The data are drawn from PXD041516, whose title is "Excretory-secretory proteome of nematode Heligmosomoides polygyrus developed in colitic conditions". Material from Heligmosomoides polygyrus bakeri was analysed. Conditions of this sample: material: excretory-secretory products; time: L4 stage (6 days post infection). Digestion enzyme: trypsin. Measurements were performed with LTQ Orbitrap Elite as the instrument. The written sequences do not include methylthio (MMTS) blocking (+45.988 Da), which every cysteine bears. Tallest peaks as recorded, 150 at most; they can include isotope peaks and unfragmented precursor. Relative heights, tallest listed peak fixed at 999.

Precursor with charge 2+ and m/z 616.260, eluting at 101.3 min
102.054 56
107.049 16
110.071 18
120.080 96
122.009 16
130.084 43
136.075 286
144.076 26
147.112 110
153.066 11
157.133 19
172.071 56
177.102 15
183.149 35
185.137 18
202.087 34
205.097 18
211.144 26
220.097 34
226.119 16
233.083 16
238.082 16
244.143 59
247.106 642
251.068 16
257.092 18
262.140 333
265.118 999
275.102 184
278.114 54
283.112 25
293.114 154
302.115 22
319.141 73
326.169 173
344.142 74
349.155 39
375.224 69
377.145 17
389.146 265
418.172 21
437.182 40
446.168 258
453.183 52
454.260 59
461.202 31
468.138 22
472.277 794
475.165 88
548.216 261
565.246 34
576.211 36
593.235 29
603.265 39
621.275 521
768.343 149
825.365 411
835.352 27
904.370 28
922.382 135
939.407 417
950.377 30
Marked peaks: 147.112 is y1, 262.140 is y2, 375.224 is y3, 472.277 is y4, 621.275 is y5, 768.343 is y6, 825.365 is y7, 939.407 is y8, 293.114 is b2, 130.084 is y1-NH3, 603.265 is y5-H2O, 922.382 is y8-NH3, 461.202 is y8-H2O++, 275.102 is b2-H2O, 389.146 is b3-H2O, 446.168 is b4-H2O, 593.235 is b5-H2O, 102.054 is a1, 265.118 is a2, 144.076 is internal NG-CO, 172.071 is internal NG, 177.102 is internal GF-CO, 183.149 is internal PL-CO, 205.097 is internal GF, 211.144 is internal PL, 278.114 is internal YN, 319.141 is internal NGF, 326.169 is internal PLD, 468.138 is internal NGFC, 475.165 is internal CPLD, 120.080 is imm(F), 136.075 is imm(Y)
Proposed peptides:
1) EYNGFCPLDK 99%
Modifications: only the fixed ones; Share of listed intensity explained: 78%; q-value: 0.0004; Protein: Peptidase family M13 (HPBE_LOCUS53, A0A3P7WLY7); Protein positions: 408-417; Neutral mass: 1230.505 Da; Order not shown by the fragments: E1-Y2